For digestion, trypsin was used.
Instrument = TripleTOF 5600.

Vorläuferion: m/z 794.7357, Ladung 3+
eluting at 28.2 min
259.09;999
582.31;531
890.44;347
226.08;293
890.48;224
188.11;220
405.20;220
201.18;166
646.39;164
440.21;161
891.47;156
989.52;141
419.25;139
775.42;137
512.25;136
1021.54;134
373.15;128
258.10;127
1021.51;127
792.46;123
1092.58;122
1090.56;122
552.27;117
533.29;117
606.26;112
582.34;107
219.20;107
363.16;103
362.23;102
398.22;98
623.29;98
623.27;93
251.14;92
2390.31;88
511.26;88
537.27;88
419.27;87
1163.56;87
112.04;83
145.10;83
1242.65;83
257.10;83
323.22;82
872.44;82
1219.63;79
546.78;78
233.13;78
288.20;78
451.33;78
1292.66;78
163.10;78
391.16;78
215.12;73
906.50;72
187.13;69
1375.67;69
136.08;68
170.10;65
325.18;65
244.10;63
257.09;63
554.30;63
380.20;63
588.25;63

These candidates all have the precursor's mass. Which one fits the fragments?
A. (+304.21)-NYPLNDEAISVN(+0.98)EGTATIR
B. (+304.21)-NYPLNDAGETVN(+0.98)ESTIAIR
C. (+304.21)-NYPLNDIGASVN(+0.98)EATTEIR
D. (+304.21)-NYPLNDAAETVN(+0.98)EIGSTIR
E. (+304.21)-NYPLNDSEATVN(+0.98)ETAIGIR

D. For the b and y ions, the match counts are 6 for A, 7 for B, 6 for C, 14 for D and 6 for E.

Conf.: near certain, 99%
Assignments: [(136.08, "Imm-Y"), (288.20, "y2"), (325.18, "internal PLN"), (419.25, "b1"), (440.21, "internal PLND"), (537.27, "y10-NH3++"), (582.31, "b2"), (646.39, "y6"), (775.42, "y7"), (792.46, "b4"), (872.44, "y8-H2O"), (890.44, "y8"), (906.50, "b5"), (989.52, "y9"), (1021.51, "b6"), (1090.56, "y10"), (1092.58, "b7"), (1219.63, "y11"), (1292.66, "b9"), (1375.67, "b10-H2O")]